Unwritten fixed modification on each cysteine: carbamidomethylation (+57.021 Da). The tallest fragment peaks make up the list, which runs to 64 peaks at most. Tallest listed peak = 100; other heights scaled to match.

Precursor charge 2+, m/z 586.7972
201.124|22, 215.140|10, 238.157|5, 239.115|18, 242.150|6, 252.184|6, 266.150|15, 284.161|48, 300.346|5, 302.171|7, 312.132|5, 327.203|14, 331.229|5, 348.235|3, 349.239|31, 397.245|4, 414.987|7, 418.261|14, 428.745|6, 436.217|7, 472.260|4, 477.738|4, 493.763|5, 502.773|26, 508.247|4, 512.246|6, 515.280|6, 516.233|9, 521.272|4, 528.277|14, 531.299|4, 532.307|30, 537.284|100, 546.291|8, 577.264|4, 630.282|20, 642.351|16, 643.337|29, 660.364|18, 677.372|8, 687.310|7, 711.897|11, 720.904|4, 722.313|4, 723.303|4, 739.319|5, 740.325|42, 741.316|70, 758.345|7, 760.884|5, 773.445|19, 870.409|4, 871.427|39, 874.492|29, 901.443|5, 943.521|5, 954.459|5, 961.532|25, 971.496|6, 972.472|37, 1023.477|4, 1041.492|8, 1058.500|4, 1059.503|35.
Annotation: 252.184 -> y2; 349.239 -> y3; 516.233 -> y4; 630.282 -> y5; 758.345 -> y6; 871.427 -> y7; 436.217 -> y7++; 972.472 -> y8; 1059.503 -> y9; 201.124 -> b2; 302.171 -> b3; 331.229 -> y3-H2O; 418.261 -> y4-H3PO4; 532.307 -> y5-H3PO4; 660.364 -> y6-H3PO4; 740.325 -> y6-H2O; 741.316 -> y6-NH3; 773.445 -> y7-H3PO4; 874.492 -> y8-H3PO4; 954.459 -> y8-H2O; 477.738 -> y8-H2O++; 961.532 -> y9-H3PO4; 1041.492 -> y9-H2O; 284.161 -> b3-H2O; 397.245 -> b4-H2O; 215.140 -> internal TI; 242.150 -> internal IQ
Hits:
1) LSTIQNS[+79.9663]PTK[+4.0251] [high]
Modifications: phosphorylation on S7 and a SILAC label on K10; Formula: C46H78[2H]4N13O20P; Theoretical neutral mass: 1171.5788 Da; Precursor error: +0.9 ppm; Share of listed intensity explained: 59%; Measured neutral mass: 1171.580 Da; Order taken from the database: T9-K10

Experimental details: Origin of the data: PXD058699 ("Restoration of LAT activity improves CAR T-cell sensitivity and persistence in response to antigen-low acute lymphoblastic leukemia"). Source species: Homo sapiens. Experimental condition: strain: Jurkat (CD22BBz CAR clone) co-incubated with NALM6; material: cells; time: 15 min co-incubation; extract: phosphopeptides (TiO2 and Fe-NTA enrichment); fraction: high pH fraction 11. Digested with trypsin. MS2 spectra: HCD, acquired on Q Exactive HF-X.